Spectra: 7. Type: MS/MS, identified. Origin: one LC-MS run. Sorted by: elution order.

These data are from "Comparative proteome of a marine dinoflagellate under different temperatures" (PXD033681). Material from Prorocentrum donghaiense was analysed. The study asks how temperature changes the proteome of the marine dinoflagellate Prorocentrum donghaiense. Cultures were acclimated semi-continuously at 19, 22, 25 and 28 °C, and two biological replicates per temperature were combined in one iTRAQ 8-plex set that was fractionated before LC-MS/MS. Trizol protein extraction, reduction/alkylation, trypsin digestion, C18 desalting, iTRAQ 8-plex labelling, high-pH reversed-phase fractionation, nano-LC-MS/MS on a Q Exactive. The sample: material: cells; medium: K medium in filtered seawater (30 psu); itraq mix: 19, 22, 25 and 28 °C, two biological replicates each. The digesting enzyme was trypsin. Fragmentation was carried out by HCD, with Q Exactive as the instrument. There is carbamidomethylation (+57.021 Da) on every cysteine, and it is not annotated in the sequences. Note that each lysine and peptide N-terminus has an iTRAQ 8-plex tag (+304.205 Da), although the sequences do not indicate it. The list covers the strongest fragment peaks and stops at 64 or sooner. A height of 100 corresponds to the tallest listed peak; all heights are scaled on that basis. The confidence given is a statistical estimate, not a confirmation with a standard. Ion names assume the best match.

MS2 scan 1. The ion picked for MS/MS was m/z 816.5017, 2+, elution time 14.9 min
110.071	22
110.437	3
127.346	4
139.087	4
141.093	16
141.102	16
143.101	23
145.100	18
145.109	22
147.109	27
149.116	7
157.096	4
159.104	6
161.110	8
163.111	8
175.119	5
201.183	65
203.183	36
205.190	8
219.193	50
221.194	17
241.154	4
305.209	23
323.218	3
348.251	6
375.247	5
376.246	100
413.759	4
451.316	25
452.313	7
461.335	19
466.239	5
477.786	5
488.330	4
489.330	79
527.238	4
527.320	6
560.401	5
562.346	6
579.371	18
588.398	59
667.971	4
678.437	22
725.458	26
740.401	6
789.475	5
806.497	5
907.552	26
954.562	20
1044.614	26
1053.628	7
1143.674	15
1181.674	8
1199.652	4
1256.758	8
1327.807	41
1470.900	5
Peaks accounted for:
mz,ion
451.316,y1 +K
579.371,y2 +Q
678.437,y3 +V
806.497,y4 +Q
907.552,y5 +T
1044.614,y6 +H
1143.674,y7 +V
1256.758,y8 +L
376.246,b1 +A
489.330,b2 +L
588.398,b3 +V
725.458,b4 +H
413.759,b5 2+ +T
954.562,b6 +Q
477.786,b6 2+
1053.628,b7 +V
527.320,b7 2+
1181.674,b8 +Q
562.346,y2-NH3
789.475,y4-NH3
348.251,a1
461.335,a2
560.401,a3
466.239,internal VHTQ
110.071,immonium H
305.209,cleaved tag
Suggested sequence: ALVHTQVQK - almost certain, 99%

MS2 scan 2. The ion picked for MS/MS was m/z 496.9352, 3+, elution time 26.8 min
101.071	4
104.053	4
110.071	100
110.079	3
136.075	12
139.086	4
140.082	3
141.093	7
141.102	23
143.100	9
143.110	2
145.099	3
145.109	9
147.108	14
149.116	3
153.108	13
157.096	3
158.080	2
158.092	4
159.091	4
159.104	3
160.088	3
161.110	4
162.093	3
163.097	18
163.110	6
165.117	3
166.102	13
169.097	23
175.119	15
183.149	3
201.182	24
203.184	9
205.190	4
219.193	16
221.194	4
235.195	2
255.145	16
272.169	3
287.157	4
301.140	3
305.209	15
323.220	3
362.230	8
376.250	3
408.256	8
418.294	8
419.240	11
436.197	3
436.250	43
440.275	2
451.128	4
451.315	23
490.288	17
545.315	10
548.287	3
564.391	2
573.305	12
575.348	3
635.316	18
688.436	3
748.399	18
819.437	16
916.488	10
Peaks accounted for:
mz,ion
175.119,y1 +R
272.169,y2 +P
419.240,y3 +F
548.287,y4 +E
635.316,y5 +S
748.399,y6 +I
819.437,y7 +A
916.488,y8 +P
436.250,b1 +M
573.305,b2 +H
287.157,b2 2+
158.092,y1-NH3
255.145,y2-NH3
408.256,a1
545.315,a2
141.102,internal PA-CO
169.097,internal PA
104.053,immonium M
110.071,immonium H
Suggested sequence: MHPAISEFPR - almost certain, 99%

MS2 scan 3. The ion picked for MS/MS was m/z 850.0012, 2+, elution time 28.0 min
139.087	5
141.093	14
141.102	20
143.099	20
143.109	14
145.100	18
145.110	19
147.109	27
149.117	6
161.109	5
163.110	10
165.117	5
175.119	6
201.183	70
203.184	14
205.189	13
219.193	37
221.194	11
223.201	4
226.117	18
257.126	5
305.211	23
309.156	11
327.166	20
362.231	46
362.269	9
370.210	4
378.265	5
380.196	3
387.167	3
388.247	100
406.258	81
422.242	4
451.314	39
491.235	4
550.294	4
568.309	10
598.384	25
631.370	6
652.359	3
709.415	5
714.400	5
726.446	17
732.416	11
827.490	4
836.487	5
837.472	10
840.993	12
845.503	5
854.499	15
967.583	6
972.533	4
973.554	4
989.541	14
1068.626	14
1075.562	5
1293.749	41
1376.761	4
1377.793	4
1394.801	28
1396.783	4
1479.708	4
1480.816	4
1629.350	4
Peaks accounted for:
mz,ion
451.314,y1 +K
598.384,y2 +F
726.446,y3 +Q
854.499,y4 +Q
967.583,y5 +I
1068.626,y6 +T
1293.749,y8 +PQ
406.258,b1 +T
631.370,b3 +PQ
732.416,b4 +T
845.503,b5 +I
973.554,b6 +Q
709.415,y3-NH3
836.487,y4-H2O
837.472,y4-NH3
714.400,b4-H2O
827.490,b5-H2O
378.265,a1
840.993,prec-H2O 2+
309.156,internal PQT-H2O
327.166,internal PQT
370.210,internal IQQ
568.309,internal PQTIQ
305.211,cleaved tag
Suggested sequence: TPQTIQQFK - almost certain, 99%

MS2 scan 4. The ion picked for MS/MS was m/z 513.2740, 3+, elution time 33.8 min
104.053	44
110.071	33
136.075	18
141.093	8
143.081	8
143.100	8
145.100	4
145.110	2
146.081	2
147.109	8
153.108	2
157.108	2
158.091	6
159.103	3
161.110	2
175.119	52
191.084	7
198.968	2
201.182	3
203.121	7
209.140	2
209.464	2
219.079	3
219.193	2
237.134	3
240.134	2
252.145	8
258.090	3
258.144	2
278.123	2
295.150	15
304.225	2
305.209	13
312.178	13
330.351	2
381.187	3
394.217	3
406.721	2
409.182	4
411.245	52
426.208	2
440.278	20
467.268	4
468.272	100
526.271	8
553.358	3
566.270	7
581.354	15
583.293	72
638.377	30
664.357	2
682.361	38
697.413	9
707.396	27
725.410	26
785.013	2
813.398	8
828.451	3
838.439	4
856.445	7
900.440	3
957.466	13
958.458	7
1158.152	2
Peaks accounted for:
mz,ion
175.119,y1 +R
312.178,y2 +H
411.245,y3 +V
526.271,y4 +D
583.293,y5 +G
682.361,y6 +V
813.398,y7 +M
900.440,y8 +S
957.466,y9 +G
468.272,b1 +Y
581.354,b2 +I
638.377,b3 +G
725.410,b4 +S
856.445,b5 +M
157.108,y1-H2O
158.091,y1-NH3
295.150,y2-NH3
394.217,y3-NH3
566.270,y5-NH3
664.357,y6-H2O
707.396,b4-H2O
838.439,b5-H2O
440.278,a1
553.358,a2
697.413,a4
828.451,a5
191.084,internal SM-CO
209.140,internal VH-CO
219.079,internal SM
237.134,internal VH
240.134,internal IGS-H2O
258.144,internal IGS
409.182,internal GDVH
104.053,immonium M
110.071,immonium H
136.075,immonium Y
305.209,cleaved tag
Suggested sequence: YIGSMVGDVHR - almost certain, 99%

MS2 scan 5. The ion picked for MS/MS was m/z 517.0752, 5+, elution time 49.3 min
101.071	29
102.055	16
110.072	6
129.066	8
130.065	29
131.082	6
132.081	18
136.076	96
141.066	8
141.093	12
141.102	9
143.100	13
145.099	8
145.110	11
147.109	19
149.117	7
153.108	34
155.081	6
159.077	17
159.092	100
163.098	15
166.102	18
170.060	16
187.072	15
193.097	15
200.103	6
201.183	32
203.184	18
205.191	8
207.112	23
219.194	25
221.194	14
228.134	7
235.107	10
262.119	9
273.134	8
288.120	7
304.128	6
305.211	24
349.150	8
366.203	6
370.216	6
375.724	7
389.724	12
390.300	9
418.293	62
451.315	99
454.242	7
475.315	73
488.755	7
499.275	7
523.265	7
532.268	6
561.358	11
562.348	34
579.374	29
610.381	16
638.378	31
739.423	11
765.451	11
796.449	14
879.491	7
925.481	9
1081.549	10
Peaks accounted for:
mz,ion
451.315,y1 +K
579.374,y2 +Q
765.451,y3 +W
879.491,y4 +N
418.293,b1 +L
475.315,b2 +G
638.378,b3 +Y
739.423,b4 +T
796.449,b5 +G
925.481,b6 +E
562.348,y2-NH3
1081.549,b8-H2O
390.300,a1
610.381,a3
131.082,internal TG-CO
141.066,internal TG-H2O
159.077,internal TG
187.072,internal GE
200.103,internal QA
207.112,internal SF-CO
228.134,internal VQ
235.107,internal SF
262.119,internal FN
288.120,internal TGE
349.150,internal SFN
101.071,immonium Q
102.055,immonium E
136.076,immonium Y
159.092,immonium W
305.211,cleaved tag
Suggested sequence: LGYTGESSVQAASFNWQK - almost certain, 99%

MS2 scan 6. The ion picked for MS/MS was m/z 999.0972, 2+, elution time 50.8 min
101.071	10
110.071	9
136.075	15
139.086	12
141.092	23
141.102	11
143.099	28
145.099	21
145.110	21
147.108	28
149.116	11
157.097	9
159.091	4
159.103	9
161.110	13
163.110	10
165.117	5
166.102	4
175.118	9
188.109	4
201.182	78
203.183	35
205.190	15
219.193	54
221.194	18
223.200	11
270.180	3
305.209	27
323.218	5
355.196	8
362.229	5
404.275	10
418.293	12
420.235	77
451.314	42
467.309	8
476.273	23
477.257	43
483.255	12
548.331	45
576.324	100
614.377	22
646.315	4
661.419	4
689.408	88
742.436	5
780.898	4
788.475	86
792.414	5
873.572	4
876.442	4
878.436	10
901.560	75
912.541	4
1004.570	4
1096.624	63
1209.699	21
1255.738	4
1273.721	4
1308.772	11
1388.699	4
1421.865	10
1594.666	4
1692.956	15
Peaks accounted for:
mz,ion
451.314,y1 +K
614.377,y2 +Y
742.436,y3 +Q
912.541,y5 +GL
1096.624,y7 +PS
1209.699,y8 +L
1308.772,y9 +V
689.408,b4
788.475,b5 +V
901.560,b6 +L
1255.738,b10
355.196,internal LPSG
483.255,internal PSGLQ
646.315,internal PSGLQY
101.071,immonium Q
136.075,immonium Y
305.209,cleaved tag
Suggested sequence: EGVVVLPSGLQYK - almost certain, 99%

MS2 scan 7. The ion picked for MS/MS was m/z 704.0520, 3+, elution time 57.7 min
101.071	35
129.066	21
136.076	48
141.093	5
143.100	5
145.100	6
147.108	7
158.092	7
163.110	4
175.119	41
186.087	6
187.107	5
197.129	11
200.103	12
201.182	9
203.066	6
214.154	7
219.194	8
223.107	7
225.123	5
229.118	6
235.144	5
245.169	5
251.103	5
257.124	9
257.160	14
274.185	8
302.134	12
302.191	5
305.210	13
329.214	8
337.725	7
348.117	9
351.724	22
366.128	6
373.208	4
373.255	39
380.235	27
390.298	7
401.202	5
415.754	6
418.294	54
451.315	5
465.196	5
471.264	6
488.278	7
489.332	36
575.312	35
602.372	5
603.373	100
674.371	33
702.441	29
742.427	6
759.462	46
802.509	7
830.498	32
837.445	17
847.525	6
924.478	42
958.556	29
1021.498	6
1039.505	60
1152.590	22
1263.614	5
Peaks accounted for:
mz,ion
175.119,y1 +R
274.185,y2 +V
373.255,y3 +V
488.278,y4 +D
575.312,y5 +S
674.371,y6 +V
837.445,y7 +Y
924.478,y8 +S
1039.505,y9 +D
1152.590,y10 +I
418.294,b1 +L
489.332,b2 +A
603.373,b3 +N
702.441,b4 +V
759.462,b5 +G
830.498,b6 +A
958.556,b7 +Q
158.092,y1-NH3
257.160,y2-NH3
1021.498,y9-H2O
1263.614,y11-NH3
742.427,b5-NH3
390.298,a1
802.509,a6
129.066,internal GA
186.087,internal AN
187.107,internal VS
200.103,internal AQ
203.066,internal DS
223.107,internal SY-CO
229.118,internal ID
251.103,internal SY
257.124,internal GAQ
302.134,internal VSD
348.117,internal DSY-H2O
366.128,internal DSY
401.202,internal VSDV
465.196,internal DSYV
101.071,immonium Q
136.076,immonium Y
305.210,cleaved tag
Suggested sequence: LANVGAQIDSYVSDVVR - almost certain, 99%